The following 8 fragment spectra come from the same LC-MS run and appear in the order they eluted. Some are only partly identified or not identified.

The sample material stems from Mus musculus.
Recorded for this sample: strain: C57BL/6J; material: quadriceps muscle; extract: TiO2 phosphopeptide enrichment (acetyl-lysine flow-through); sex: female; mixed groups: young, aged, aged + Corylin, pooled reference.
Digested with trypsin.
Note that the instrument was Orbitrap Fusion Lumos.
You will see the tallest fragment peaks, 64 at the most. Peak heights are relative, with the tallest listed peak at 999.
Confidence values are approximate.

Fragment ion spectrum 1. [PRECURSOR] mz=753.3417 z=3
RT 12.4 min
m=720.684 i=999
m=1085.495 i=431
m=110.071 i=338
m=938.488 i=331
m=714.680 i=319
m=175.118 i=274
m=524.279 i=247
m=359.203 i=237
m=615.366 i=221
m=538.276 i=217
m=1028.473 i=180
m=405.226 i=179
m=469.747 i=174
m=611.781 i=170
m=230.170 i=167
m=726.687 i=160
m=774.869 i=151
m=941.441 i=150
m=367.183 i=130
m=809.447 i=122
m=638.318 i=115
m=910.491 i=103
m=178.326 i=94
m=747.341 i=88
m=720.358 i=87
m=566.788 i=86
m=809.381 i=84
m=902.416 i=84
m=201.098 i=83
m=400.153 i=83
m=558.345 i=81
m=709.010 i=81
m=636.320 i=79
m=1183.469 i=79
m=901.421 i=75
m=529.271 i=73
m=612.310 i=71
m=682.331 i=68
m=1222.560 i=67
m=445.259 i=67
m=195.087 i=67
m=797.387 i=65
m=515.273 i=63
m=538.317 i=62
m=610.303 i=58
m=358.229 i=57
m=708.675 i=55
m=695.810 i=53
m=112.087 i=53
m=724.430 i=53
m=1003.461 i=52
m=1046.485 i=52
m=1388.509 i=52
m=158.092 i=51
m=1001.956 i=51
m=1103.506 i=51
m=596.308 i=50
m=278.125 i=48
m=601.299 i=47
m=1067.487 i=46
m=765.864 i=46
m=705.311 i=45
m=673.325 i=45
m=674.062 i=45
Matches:
1) [+229.1629]-QSLGHGQ[+0.9840]HGSGS[+79.9663]GQSPSPSR, 0.90
Backbone bonds with an ion: 11 of 19 | Organism: Homo sapiens
Peaks accounted for: 110.071 -> imm(H), 112.087 -> imm(R-NH3), 158.092 -> y1-NH3, 175.118 -> y1, 195.087 -> int. GH, 230.170 -> whole tag, 358.229 -> b1, 359.203 -> y3, 405.226 -> b6^2+, 445.259 -> b2, 469.747 -> b7^2+, 529.271 -> b8-H2O^2+, 538.276 -> b8^2+, 558.345 -> b3, 566.788 -> b9^2+, 601.299 -> b10-H2O^2+, 610.303 -> b10^2+, 611.781 -> y13-H3PO4^2+, 612.310 -> y6-H2O, 615.366 -> b4, 673.325 -> b12-H3PO4^2+, 720.684 -> parent-H3PO4^3+, 747.341 -> parent-H2O^3+, 765.864 -> b14-H3PO4^2+, 797.387 -> y8-H2O, 809.381 -> b15-H3PO4^2+, 809.447 -> b6, 901.421 -> b17-H3PO4^2+, 910.491 -> a7, 938.488 -> b7, 941.441 -> y10-H3PO4, 1028.473 -> y11-H3PO4, 1085.495 -> y12-H3PO4, 1183.469 -> y12, 1222.560 -> y13-H3PO4

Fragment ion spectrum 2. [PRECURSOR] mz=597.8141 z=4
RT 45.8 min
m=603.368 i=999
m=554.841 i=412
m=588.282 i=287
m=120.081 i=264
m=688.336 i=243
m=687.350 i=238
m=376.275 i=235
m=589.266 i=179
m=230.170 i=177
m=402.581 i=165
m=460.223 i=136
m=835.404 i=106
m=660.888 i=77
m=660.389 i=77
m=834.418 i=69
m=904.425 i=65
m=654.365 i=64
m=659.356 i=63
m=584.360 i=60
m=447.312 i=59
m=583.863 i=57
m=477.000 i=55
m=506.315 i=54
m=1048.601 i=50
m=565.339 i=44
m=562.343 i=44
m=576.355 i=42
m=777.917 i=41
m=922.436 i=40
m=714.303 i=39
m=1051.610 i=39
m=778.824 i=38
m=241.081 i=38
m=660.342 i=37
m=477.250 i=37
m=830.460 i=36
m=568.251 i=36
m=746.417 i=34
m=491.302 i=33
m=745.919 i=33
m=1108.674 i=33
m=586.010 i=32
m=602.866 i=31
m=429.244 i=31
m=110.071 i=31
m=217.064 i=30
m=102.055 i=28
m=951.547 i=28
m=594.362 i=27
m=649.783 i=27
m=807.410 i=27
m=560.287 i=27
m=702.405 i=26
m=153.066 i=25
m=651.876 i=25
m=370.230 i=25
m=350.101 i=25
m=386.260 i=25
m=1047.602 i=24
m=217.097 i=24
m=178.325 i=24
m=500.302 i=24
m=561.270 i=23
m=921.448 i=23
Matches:
1) [+229.1629]-DDQ[+0.9840]VFSM[+15.9949]NPPK[+229.1629]YDK[+229.1629], 0.55
2) [+229.1629]-DDQVFSM[+15.9949]N[+0.9840]PPK[+229.1629]YDK[+229.1629], 0.25
3) [+229.1629]-DDQVFSM[+15.9949]NPPK[+229.1629]YDK[+229.1629] via the M+1 peak, 0.05
Organism: Mus musculus
Peaks accounted for under the best match: 120.081 -> imm(F), 230.170 -> whole tag, 370.230 -> y5^3+, 376.275 -> y1, 402.581 -> y6^3+, 460.223 -> b2, 491.302 -> y2, 506.315 -> y4^2+, 554.841 -> y5^2+, 561.270 -> a3, 589.266 -> b3, 594.362 -> y6-H2O^2+, 603.368 -> y6^2+, 651.876 -> y7-NH3^2+, 654.365 -> y3, 660.342 -> a4, 660.389 -> y7^2+, 660.888 -> y7^2+ isotope, 688.336 -> b4, 807.410 -> a5, 830.460 -> int. PPK[+229.1629]YD, 835.404 -> b5, 904.425 -> b6-H2O, 922.436 -> b6, 1108.674 -> y5

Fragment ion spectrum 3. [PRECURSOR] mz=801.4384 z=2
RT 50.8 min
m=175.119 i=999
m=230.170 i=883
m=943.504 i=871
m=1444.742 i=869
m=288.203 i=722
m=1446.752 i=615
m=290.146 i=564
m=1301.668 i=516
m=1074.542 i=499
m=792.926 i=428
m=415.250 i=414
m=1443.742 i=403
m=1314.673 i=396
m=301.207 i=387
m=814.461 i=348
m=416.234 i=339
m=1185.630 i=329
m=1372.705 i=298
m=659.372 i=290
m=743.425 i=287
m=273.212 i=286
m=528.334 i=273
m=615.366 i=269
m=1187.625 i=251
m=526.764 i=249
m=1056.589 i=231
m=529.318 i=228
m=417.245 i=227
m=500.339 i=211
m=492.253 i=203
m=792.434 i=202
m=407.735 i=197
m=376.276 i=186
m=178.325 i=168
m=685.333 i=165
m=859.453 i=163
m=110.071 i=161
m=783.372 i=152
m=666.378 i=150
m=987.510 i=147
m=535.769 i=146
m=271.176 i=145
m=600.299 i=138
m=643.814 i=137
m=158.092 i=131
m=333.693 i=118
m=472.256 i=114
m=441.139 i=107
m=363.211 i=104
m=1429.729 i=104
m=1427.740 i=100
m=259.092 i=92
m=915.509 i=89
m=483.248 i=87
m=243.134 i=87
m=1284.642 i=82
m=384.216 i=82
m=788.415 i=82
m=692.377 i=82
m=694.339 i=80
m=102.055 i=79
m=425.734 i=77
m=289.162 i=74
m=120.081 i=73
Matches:
1) [+229.1629]-ANLSQAEIEELR, 0.75
Peaks accounted for: 102.055 -> imm(E), 158.092 -> y1-NH3, 175.119 -> y1, 230.170 -> whole tag, 243.134 -> int. EI, 259.092 -> int. EE, 271.176 -> y2-NH3, 273.212 -> a1, 288.203 -> y2, 301.207 -> b1, 415.250 -> b2, 417.245 -> y3, 500.339 -> a3, 528.334 -> b3, 615.366 -> b4, 659.372 -> y5, 743.425 -> b5, 788.415 -> y6, 792.434 -> parent-H2O^2+, 792.926 -> parent-NH3^2+, 814.461 -> b6, 859.453 -> y7, 915.509 -> a7, 943.504 -> b7, 987.510 -> y8, 1056.589 -> b8, 1074.542 -> y9, 1185.630 -> b9, 1187.625 -> y10, 1284.642 -> y11-NH3, 1301.668 -> y11, 1314.673 -> b10

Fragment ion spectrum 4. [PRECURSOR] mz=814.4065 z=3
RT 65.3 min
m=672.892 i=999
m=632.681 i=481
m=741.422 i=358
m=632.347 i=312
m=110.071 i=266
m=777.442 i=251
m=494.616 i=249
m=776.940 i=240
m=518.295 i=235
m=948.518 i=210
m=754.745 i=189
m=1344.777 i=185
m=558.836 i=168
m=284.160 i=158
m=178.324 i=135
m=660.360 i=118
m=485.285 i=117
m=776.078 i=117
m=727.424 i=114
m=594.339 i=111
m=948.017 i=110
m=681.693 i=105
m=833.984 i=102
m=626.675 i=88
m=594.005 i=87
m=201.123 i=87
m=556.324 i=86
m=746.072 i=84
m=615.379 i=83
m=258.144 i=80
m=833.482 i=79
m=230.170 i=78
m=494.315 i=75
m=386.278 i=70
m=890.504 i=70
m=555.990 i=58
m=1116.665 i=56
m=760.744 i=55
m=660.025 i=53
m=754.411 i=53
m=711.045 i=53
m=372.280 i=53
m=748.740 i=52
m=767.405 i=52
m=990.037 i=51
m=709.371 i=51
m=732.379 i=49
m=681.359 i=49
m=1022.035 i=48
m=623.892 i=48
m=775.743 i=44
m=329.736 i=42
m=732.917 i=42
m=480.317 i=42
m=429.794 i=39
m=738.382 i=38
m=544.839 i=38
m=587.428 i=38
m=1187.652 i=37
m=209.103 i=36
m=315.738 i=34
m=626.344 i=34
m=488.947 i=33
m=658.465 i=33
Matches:
1) [+229.1629]-K[+229.1629]AISEELDHALNDM[+15.9949]TS[+79.9663]I, 0.70
2) [+229.1629]-K[+229.1629]AISEELDHALNDM[+15.9949]T[+79.9663]SI, 0.30
Too few site-determining ions to place the modification firmly.
Organism: Mus musculus
Peaks accounted for under the best match: 110.071 -> imm(H), 201.123 -> y2-H3PO4, 230.170 -> whole tag, 329.736 -> b2^2+, 386.278 -> b3^2+, 429.794 -> b4^2+, 494.315 -> b5^2+, 558.836 -> b6^2+, 587.428 -> b1, 615.379 -> b7^2+, 658.465 -> b2, 672.892 -> b8^2+, 741.422 -> b9^2+, 776.940 -> b10^2+, 777.442 -> b10^2+ isotope, 833.482 -> b11^2+, 833.984 -> b11^2+ isotope, 890.504 -> b12^2+, 948.017 -> b13^2+, 948.518 -> b13^2+ isotope, 1116.665 -> b6, 1344.777 -> b8

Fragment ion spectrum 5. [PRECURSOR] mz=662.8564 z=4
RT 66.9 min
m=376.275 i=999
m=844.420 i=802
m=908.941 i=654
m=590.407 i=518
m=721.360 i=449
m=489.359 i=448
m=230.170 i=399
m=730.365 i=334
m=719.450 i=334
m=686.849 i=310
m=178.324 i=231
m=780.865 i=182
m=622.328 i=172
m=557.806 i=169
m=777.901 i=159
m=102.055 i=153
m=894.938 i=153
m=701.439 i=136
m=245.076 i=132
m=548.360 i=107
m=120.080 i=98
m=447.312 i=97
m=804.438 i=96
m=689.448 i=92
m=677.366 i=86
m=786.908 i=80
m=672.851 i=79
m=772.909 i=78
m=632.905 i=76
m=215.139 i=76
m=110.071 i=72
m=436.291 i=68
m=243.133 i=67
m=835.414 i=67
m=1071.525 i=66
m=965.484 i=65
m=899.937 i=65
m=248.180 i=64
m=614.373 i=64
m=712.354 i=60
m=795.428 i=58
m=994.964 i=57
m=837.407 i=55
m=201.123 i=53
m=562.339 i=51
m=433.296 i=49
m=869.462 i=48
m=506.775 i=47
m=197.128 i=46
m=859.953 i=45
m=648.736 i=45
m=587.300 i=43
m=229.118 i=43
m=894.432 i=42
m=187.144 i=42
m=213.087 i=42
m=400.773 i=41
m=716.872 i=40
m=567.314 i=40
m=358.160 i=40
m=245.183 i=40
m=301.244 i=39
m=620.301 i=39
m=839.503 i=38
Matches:
1) [+229.1629]-VK[+229.1629]NAY[+79.9663]EESLDQ[+0.9840]LETLK[+229.1629], 0.85
Backbone bonds with an ion: 13 of 15 | Organism: Mus musculus
Peaks accounted for: 102.055 -> imm(E), 187.144 -> int. TL-CO, 197.128 -> int. TL-H2O, 201.123 -> int. SL, 215.139 -> int. TL, 229.118 -> int. LD, 230.170 -> whole tag, 243.133 -> int. Q[+0.9840]L, 245.076 -> int. DQ[+0.9840], 245.183 -> y2^2+, 301.244 -> a1, 358.160 -> int. LDQ[+0.9840], 376.275 -> y1, 400.773 -> b3^2+, 436.291 -> b4^2+, 489.359 -> y2, 557.806 -> b5^2+, 590.407 -> y3, 622.328 -> b6^2+, 686.849 -> b7^2+, 701.439 -> y4-H2O, 719.450 -> y4, 721.360 -> b8-H2O^2+, 730.365 -> b8^2+, 777.901 -> b9-H2O^2+, 786.908 -> b9^2+, 835.414 -> b10-H2O^2+, 844.420 -> b10^2+, 899.937 -> b11-H2O^2+, 908.941 -> b11^2+, 965.484 -> b12^2+, 1071.525 -> b14-H2O^2+

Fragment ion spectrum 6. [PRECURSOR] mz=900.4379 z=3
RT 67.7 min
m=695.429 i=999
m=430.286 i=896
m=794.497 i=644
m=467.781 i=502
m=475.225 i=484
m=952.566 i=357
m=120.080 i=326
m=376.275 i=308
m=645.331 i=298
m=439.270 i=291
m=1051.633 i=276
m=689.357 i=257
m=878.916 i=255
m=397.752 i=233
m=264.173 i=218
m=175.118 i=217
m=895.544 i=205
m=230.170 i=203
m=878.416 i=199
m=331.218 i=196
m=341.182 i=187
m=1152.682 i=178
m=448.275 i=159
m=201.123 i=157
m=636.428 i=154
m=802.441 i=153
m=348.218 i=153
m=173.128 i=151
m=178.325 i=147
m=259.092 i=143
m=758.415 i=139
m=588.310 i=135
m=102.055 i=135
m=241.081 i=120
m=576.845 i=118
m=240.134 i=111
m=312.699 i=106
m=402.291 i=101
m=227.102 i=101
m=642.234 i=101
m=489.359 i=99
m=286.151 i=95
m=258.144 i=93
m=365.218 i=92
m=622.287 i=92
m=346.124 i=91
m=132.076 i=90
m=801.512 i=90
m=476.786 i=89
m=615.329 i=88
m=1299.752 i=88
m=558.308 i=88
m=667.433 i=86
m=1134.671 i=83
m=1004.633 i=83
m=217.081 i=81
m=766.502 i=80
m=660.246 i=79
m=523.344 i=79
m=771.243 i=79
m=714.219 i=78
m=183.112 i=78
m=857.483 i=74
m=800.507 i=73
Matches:
1) [+229.1629]-TVPPAVTGVTFLSGGQSEEEAS[+79.9663]IN, 0.35
2) [+229.1629]-TVPPAVTGVTFLSGGQS[+79.9663]EEEASIN, 0.25
3) [+229.1629]-TVPPAVTGVTFLS[+79.9663]GGQSEEEASIN, 0.25
Too few site-determining ions to place the modification firmly.
Organism: Mus musculus
Peaks accounted for under the best match: 102.055 -> imm(E), 120.080 -> imm(F), 230.170 -> whole tag, 240.134 -> int. VTG-H2O, 258.144 -> int. VTG, 331.218 -> b1, 346.124 -> int. SEE, 365.218 -> int. VPPA, 402.291 -> a2, 430.286 -> b2, 667.433 -> a5, 695.429 -> b5, 766.502 -> a6, 794.497 -> b6, 895.544 -> b7, 952.566 -> b8, 1051.633 -> b9, 1134.671 -> b10-H2O, 1152.682 -> b10, 1299.752 -> b11

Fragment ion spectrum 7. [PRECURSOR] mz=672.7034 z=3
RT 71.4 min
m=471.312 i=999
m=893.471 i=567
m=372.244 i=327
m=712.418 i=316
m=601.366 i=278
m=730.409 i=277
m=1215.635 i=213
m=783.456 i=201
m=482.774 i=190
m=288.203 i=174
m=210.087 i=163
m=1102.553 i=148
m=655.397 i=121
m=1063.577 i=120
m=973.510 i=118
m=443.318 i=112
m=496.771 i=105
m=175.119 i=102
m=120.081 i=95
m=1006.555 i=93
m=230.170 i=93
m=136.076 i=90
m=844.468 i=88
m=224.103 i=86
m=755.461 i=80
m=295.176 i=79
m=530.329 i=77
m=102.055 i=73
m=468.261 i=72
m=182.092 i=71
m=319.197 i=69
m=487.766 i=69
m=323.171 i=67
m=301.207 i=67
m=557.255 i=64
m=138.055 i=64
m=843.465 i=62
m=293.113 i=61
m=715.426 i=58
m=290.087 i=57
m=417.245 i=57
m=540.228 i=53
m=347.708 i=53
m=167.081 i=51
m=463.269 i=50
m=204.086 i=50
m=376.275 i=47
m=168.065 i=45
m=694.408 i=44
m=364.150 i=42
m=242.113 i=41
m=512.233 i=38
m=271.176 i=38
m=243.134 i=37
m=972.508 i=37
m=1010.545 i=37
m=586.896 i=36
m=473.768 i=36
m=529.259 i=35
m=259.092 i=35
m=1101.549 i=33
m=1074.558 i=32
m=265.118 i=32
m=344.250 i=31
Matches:
1) [+229.1629]-AAVPSGAS[-18.0106]TGIYEALELR, 0.60
2) [+229.1629]-AAVPSGAST[-18.0106]GIYEALELR, 0.25
Too few site-determining ions to place the modification firmly.
Peaks accounted for under the best match: 102.055 -> imm(E), 136.076 -> imm(Y), 175.119 -> y1, 224.103 -> int. PSG-H2O, 230.170 -> whole tag, 242.113 -> int. PSG, 243.134 -> int. LE, 265.118 -> int. YE-CO, 271.176 -> y2-NH3, 288.203 -> y2, 293.113 -> int. YE, 301.207 -> b1, 344.250 -> a2, 364.150 -> int. YEA, 372.244 -> b2, 417.245 -> y3, 443.318 -> a3, 471.312 -> b3, 530.329 -> y4, 601.366 -> y5, 655.397 -> b5, 694.408 -> b6-H2O, 712.418 -> b6, 730.409 -> y6, 755.461 -> a7, 783.456 -> b7, 893.471 -> y7, 1006.555 -> y8, 1010.545 -> b10, 1063.577 -> y9, 1215.635 -> y11-H2O

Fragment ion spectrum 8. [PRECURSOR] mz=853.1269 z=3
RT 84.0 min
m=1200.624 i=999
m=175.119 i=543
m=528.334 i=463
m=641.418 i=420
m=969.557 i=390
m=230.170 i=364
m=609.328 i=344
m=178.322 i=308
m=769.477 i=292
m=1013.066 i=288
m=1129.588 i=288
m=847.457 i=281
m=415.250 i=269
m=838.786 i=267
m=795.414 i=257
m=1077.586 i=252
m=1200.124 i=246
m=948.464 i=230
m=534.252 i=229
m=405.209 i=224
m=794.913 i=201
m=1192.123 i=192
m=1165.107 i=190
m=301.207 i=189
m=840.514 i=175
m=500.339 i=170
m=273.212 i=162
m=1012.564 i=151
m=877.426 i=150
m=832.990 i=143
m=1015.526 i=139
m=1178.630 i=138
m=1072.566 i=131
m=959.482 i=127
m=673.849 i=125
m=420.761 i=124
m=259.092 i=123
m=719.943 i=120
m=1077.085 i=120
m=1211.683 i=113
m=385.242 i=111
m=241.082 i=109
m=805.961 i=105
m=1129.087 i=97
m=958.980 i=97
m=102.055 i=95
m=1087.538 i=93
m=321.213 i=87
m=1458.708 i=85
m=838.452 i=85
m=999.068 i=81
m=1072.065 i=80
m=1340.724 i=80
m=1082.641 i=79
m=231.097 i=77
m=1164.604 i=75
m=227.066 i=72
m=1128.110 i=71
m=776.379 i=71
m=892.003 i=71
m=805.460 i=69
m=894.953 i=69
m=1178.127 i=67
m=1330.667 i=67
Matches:
1) [+229.1629]-ANLLQAEIEELRATLEQ[+0.9840]TER, 0.99
Backbone bonds with an ion: 16 of 19
Peaks accounted for: 102.055 -> imm(E), 175.119 -> y1, 230.170 -> whole tag, 231.097 -> int. Q[+0.9840]T, 241.082 -> int. EE-H2O, 259.092 -> int. EE, 273.212 -> a1, 301.207 -> b1, 405.209 -> y3, 415.250 -> b2, 500.339 -> a3, 528.334 -> b3, 534.252 -> y4, 609.328 -> y10^2+, 641.418 -> b4, 673.849 -> y11^2+, 769.477 -> b5, 776.379 -> y6, 794.913 -> y13^2+, 795.414 -> y13^2+ isotope, 805.460 -> b12^2+, 805.961 -> b12^2+ isotope, 840.514 -> b6, 847.457 -> parent-NH3^3+, 877.426 -> y7, 894.953 -> y15^2+, 948.464 -> y8, 958.980 -> y16^2+, 959.482 -> y16^2+ isotope, 969.557 -> b7, 1012.564 -> b16^2+, 1013.066 -> b16^2+ isotope, 1015.526 -> y17^2+, 1072.065 -> y18^2+, 1072.566 -> y18^2+ isotope, 1077.085 -> b17^2+, 1077.586 -> b17^2+ isotope, 1082.641 -> b8, 1087.538 -> y9-NH3, 1129.087 -> y19^2+, 1192.123 -> b19^2+, 1200.624 -> y10-NH3, 1211.683 -> b9, 1340.724 -> b10, 1458.708 -> y12-NH3